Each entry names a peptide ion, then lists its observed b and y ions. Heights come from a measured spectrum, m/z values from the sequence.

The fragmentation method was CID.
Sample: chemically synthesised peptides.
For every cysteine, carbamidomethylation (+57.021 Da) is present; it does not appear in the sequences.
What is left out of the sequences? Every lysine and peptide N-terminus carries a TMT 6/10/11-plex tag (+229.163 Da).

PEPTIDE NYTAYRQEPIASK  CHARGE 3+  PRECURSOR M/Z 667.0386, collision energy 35
267.676; 1 = y3++
344.213; 7 = b1+
372.744; 4 = y5++
376.276; 7 = y1+
463.308; 19 = y2+
499.766; 24 = b6++
501.295; 2 = y7++
507.276; 6 = b2+
534.345; 31 = y3+
563.796; 16 = b7++
579.346; 4 = y8++
608.324; 12 = b3+
628.317; 77 = b8++
647.429; 8 = y4+
660.877; 12 = y9++
676.843; 2 = b9++
679.361; 17 = b4+
696.396; 5 = y10++
733.385; 8 = b10++
744.482; 100 = y5+
746.920; 15 = y11++
768.904; 8 = b11++
812.420; 6 = b12++
828.451; 24 = y12++
842.425; 14 = b5+
873.524; 6 = y6+
998.526; 2 = b6+
1001.583; 8 = y7+
1255.627; 3 = b8+
1536.801; 1 = b11+

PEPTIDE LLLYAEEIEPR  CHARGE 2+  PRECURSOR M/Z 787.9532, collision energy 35
272.172; 42 = y2+
343.254; 55 = b1+
386.695; 3 = y6++
401.214; 5 = y3+
456.338; 34 = b2+
514.298; 29 = y4+
560.288; 3 = y9++
569.422; 37 = b3+
616.830; 8 = y10++
643.341; 26 = y5+
732.486; 100 = b4+
772.384; 18 = y6+
803.523; 13 = b5+
843.421; 18 = y7+
932.565; 32 = b6+
1006.484; 39 = y8+
1061.608; 45 = b7+
1119.568; 29 = y9+
1174.692; 26 = b8+
1232.652; 37 = y10+
1303.735; 58 = b9+
1400.787; 5 = b10+

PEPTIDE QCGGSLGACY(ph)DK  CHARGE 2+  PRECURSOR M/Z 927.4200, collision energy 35
358.229; 12 = b1+
376.276; 61 = y1+
491.303; 6 = y2+
518.259; 11 = b2+
568.256; 3 = y7++
575.281; 7 = b3+
611.772; 3 = y8++
632.302; 13 = b4+
640.283; 3 = y9++
719.334; 18 = b5+
734.332; 8 = y3+
748.809; 10 = y11++
832.418; 40 = b6+
889.440; 34 = b7+
894.363; 100 = y4+
960.477; 32 = b8+
965.400; 8 = y5+
1022.422; 32 = y6+
1120.508; 9 = b9+
1135.506; 11 = y7+
1222.538; 11 = y8+
1279.559; 3 = y9+
1336.581; 13 = y10+
1363.537; 9 = b10+
1478.564; 48 = b11+
1496.611; 12 = y11+